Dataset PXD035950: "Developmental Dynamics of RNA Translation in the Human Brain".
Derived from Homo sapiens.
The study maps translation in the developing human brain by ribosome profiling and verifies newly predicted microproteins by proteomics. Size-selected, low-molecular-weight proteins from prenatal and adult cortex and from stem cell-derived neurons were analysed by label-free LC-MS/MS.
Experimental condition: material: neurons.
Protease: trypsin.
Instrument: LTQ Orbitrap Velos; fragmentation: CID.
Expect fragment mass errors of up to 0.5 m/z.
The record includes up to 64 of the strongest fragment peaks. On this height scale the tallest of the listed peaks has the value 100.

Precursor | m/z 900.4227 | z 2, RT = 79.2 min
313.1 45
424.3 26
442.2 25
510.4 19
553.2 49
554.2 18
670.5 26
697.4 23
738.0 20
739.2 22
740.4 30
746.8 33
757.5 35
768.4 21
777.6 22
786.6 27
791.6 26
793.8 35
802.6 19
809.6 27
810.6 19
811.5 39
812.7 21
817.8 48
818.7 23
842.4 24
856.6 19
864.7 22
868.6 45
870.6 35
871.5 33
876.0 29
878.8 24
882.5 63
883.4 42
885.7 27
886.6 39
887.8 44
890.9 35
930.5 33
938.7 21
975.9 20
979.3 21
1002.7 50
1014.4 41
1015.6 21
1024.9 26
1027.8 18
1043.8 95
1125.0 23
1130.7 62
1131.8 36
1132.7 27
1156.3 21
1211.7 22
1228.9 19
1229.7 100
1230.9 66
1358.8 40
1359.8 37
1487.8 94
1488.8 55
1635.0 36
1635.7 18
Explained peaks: y2 +FM(ox) at 313.1; y3 +E at 442.2; y5 +VE at 670.5; y6 +S at 757.5; y7 +L at 870.6; y9 +GS at 1014.4; b7 at 786.6; b9 +GS at 930.5; b10 +L at 1043.8; b11 +S at 1130.7; b12 +V at 1229.7; b13 +E at 1358.8; b14 +E at 1487.8; b15 +F at 1635.0; y3-H2O at 424.3; b7-H2O at 768.4; b12-H2O at 1211.7; a10 at 1015.6; b11 isotope at 1131.8; b12 isotope at 1230.9; b13 isotope at 1359.8; b14 isotope at 1488.8
Possible peptides:
* KLDLDNSGSLSVEEFM(ox) - 0.99
Chemical formula: C76H122N18O30S; Calculated mass: 1798.8295 Da; From protein: Calcineurin subunit B type 1 (PPP3R1, P63098); Protein positions: 29-44; Neutral mass: 1798.831 Da; Peptide ends: one end was not made by the enzyme; Residues whose order the peaks leave open: K1-S7, G8-S9